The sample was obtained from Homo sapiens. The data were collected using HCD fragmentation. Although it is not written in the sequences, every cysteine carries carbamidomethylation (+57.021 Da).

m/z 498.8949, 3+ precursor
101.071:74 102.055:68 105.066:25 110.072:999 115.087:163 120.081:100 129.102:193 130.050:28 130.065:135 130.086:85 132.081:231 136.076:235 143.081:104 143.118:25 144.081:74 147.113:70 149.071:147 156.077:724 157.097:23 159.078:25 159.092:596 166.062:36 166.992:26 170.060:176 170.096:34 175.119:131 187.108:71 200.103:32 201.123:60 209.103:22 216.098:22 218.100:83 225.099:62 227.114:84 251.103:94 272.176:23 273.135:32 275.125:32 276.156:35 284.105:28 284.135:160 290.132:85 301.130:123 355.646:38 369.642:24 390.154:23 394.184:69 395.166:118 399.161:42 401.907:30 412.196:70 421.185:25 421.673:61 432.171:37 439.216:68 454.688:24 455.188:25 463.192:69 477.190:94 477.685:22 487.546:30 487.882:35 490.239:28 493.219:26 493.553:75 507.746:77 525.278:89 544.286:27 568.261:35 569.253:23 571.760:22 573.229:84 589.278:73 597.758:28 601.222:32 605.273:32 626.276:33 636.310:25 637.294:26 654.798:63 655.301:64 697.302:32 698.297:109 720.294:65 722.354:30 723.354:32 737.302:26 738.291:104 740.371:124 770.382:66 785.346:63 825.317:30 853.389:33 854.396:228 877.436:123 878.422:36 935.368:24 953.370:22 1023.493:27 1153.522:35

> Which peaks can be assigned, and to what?
110.072 imm H, 156.077 y1, 159.092 imm W, 136.076 imm Y, 284.135 y3, 740.371 y7, 301.130 int(YH), 395.166 y4-17, 477.190 b7-17^2, 525.278 y5, 290.132 a2, 227.114 y2, 507.746 y9^2, 101.071 imm Q, 589.278 y10^2, 412.196 y4, 394.184 y4-18, 439.216 y8^2, 655.301 y11^2+i, 654.798 y11^2, 225.099 int(HS), 421.673 b6^2, 432.171 int(MYH), 626.276 b10-17^2, 273.135 int(YH-28), 275.125 int(HH), 722.354 y7-18, 597.758 b9-17^2, 493.219 p-17^3, 737.302 b5-18, 636.310 y6-17, 953.370 b7-17, 216.098 int(SQ), 209.103 y2-18

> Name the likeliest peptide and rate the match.
WMYHHSQLQGAH [confident, 99%]

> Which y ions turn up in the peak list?
y1, y2, y3, y4, y5, y7, y8, y9, y10 and y11.